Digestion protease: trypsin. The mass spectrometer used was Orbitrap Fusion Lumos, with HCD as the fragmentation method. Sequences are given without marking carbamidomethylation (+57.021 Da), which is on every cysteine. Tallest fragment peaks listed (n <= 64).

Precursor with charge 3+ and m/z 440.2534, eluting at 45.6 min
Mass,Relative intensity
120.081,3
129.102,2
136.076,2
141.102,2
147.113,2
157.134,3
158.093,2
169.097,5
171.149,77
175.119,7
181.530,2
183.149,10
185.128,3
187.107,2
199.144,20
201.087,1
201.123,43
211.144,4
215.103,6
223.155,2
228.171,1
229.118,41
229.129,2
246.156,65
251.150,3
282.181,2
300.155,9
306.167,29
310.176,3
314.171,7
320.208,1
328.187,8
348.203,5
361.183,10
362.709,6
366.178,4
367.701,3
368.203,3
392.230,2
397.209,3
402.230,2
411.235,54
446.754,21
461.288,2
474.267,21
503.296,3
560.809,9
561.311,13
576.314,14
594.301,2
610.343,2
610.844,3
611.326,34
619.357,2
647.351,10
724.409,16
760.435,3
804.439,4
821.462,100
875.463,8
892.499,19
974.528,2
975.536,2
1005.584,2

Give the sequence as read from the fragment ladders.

Precursor at m/z 440.2534 and 3+, hence neutral mass 1317.738 Da.

y series from the C-terminal end, starting value H2O + H+ (19.018):
y1 175.119: +156.101 = R
y2 246.156: +71.037 = A
y3 361.183: +115.027 = D
y4 474.267: +113.084 = L/I
y5 611.326: +137.059 = H
y6 724.409: +113.083 = L/I
y7 821.462: +97.053 = P
y8 892.499: +71.037 = A
y9 1005.584: +113.085 = L/I
Subtracting the last y ion from MH+: 313.16 = an open gap

The b ions, taken from the N-terminus, build up from a proton (1.007):
b2 199.144: +198.137 = a gap consistent with V + V
b3 314.171: +115.027 = D

These singly charged ions give only part of the sequence: <198.137>DLAPLHLDAR. L = Leu or Ile.

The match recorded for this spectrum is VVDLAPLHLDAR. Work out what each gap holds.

198.137 Da is VV, whose residues add up to 198.137.
Its calculated mass is 1317.740 Da, and the precursor gives 1317.738.

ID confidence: near certain
Peak labels: {"internal AP-CO": 141.10, "internal LA-CO": 157.13, "y1-NH3": 158.09, "internal AP": 169.10, "a2": 171.15, "y1": 175.12, "internal PL-CO": 183.15, "internal LA": 185.13, "internal VD-CO": 187.11, "b2": 199.14, "internal DL-CO": 201.12, "internal PL": 211.14, "internal VD": 215.10, "internal LH-CO": 223.16, "internal DL": 229.12, "y2-NH3": 229.13, "y2": 246.16, "internal LH": 251.15, "internal LAP": 282.18, "internal DLA": 300.16, "y5(2+)": 306.17, "b3": 314.17, "internal VDL": 328.19, "internal PLH": 348.20, "y3": 361.18, "y6(2+)": 362.71, "internal HLD": 366.18, "internal DLAP": 397.21, "y7-H2O(2+)": 402.23, "y7(2+)": 411.24, "y8(2+)": 446.75, "internal PLHL": 461.29, "y4": 474.27, "y9(2+)": 503.30, "y10(2+)": 560.81, "y10(2+) M+1": 561.31, "internal PLHLD": 576.31, "y5-NH3": 594.30, "y11(2+)": 610.34, "y5": 611.33, "internal PLHLDA": 647.35, "y6": 724.41, "y7-NH3": 804.44, "y7": 821.46, "y8": 892.50, "y9": 1005.58}